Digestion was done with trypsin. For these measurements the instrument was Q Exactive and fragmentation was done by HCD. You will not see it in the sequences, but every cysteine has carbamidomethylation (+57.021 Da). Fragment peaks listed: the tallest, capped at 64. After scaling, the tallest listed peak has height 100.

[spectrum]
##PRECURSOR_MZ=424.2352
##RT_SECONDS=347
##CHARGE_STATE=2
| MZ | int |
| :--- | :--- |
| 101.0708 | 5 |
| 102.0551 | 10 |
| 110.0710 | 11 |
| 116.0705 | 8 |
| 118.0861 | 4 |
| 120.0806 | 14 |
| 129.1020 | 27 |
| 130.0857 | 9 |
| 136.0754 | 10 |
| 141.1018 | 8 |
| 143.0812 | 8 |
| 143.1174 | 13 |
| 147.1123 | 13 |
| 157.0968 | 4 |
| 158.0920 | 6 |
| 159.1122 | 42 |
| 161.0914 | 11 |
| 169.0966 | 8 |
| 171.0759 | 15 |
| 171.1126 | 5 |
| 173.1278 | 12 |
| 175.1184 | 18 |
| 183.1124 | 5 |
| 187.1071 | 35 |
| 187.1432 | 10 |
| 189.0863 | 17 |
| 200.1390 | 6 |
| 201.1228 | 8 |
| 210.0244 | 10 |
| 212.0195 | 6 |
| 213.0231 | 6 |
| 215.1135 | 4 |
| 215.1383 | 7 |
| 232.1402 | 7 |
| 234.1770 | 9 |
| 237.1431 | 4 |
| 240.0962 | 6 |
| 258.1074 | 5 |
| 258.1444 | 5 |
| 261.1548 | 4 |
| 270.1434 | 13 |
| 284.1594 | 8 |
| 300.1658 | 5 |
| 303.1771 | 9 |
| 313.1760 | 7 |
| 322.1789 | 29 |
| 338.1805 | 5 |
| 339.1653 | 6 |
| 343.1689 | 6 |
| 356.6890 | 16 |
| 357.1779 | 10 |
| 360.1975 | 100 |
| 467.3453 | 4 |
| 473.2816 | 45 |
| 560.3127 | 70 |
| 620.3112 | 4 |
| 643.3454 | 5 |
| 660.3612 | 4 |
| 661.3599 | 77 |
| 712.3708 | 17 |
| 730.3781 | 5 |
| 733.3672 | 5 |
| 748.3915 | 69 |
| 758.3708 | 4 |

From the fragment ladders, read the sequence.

Precursor m/z 424.2352, charge 2+, neutral mass 846.456 Da.

Reading the y ions from the C-terminus, with water plus a proton (19.018) as the start:
y1 175.1184: +156.1006 = R
y2 232.1402: +57.0218 = G
y3 303.1771: +71.0369 = A
y4 360.1975: +57.0204 = G
y5 473.2816: +113.0841 = L/I
y6 560.3127: +87.0311 = S
y7 661.3599: +101.0472 = T
y8 748.3915: +87.0316 = S
Subtracting the last y ion from MH+: 99.07 = V

Matched peptide: VSTSIGAGR. Calculated mass: 846.456 Da. Caveat: nothing in these steps tells L from I.

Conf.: 0.99
Fragment matches:
175.1184	y1 +R
232.1402	y2 +G
303.1771	y3 +A
360.1975	y4 +G
473.2816	y5 +I
237.1431	y5++
560.3127	y6 +S
661.3599	y7 +T
748.3915	y8 +S
187.1071	b2 +VS
158.0920	y1-NH3
215.1135	y2-NH3
343.1689	y4-NH3
643.3454	y7-H2O
322.1789	y7-H2O++
730.3781	y8-H2O
169.0966	b2-H2O
270.1434	b3-H2O
357.1779	b4-H2O
159.1122	a2
143.1174	internal IG-CO
161.0914	internal ST-CO
171.0759	internal ST-H2O
171.1126	internal IG
173.1278	internal SI-CO
183.1124	internal SI-H2O
189.0863	internal ST
201.1228	internal SI
258.1444	internal SIG